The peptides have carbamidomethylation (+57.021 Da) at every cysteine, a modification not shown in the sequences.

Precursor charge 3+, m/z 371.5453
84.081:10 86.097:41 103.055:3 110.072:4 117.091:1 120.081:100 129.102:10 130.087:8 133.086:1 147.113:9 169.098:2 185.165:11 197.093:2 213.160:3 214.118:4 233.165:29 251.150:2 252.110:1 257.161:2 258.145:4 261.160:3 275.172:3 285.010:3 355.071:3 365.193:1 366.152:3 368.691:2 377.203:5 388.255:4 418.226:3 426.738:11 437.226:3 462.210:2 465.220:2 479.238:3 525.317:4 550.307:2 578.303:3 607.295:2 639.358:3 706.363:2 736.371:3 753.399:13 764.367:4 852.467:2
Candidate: FIVNNHLQK
Probability correct: 0.99
Alternative assignments: none found
Modifications: none
Molecular formula: C51H81N15O13
Calculated monoisotopic mass: 1111.6138 Da
Cleavages seen: 7 of 8
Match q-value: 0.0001
From protein: Transcription termination/antitermination protein NusA (nusA, P55977)
Species: Helicobacter pylori
Fragment annotation: immonium F 120.081, immonium L/I 86.097, a2 233.165, y6 753.399, internal-IV-CO 185.165, y7(2+) 426.738, y1-H2O 129.102, immonium K-NH3 84.081, y1 147.113, y1-NH3 130.087, y6(2+) 377.203, internal-VN 214.118, y3 388.255, immonium H 110.072, y4 525.317, y2-NH3 258.145, y5 639.358, internal-NNHL 479.238, y6-NH3 736.371, b2 261.160, y7-NH3(2+) 418.226, y2 275.172, internal-IV 213.160, internal-NNH 366.152, y2-H2O 257.161, internal-VNNH 465.220, y7 852.467, internal-HL 251.150, y6-NH3(2+) 368.691, internal-NH 252.110, internal-NHL 365.193

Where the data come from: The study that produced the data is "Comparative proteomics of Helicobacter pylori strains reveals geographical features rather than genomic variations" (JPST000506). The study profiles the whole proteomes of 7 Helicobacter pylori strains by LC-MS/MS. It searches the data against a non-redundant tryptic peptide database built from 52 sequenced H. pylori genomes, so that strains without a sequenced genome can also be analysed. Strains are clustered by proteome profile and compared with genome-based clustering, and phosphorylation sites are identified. Conditions of this sample: organism: Helicobacter pylori. Digestion was done with trypsin.